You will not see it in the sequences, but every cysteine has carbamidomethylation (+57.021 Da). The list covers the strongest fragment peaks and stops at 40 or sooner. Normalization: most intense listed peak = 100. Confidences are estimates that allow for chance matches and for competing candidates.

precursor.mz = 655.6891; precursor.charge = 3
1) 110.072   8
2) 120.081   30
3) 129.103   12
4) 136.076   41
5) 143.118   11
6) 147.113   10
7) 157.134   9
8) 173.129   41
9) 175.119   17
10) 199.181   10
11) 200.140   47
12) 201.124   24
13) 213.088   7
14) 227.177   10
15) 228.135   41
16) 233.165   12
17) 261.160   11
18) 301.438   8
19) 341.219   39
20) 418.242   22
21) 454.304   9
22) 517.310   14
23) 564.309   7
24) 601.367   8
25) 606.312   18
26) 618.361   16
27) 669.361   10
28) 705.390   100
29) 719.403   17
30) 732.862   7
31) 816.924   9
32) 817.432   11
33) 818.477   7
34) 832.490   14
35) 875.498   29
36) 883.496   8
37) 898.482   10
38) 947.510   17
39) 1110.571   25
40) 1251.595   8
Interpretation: NLILFLGDGM[+15.9949]GISTVTAAR
Assignment confidence: 0.99
Elemental formula: C86H145N23O27S; Theoretical neutral mass: 1964.0401 Da; Precursor mass error: +2.7 ppm; Cleavages seen: 12 of 18; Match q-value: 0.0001
Peak identities: 120.08 is Imm-F, 173.13 is internal IS-CO, 175.12 is y1, 199.18 is internal LI-CO, 200.14 is a2, 201.12 is internal IS, 227.18 is internal LI, 228.14 is b2, 233.17 is internal LF-CO, 261.16 is internal LF, 341.22 is b3, 418.24 is y4, 454.30 is b4, 517.31 is y5, 601.37 is b5, 618.36 is y6, 705.39 is y7, 818.48 is y8, 875.50 is y9, 1251.60 is y13

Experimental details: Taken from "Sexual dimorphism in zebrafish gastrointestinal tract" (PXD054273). The sample comes from Danio rerio. Sample conditions: material: gastrointestinal tract. Proteolytic enzyme: trypsin. Peptides were fragmented with HCD and the spectra were recorded on Q Exactive HF.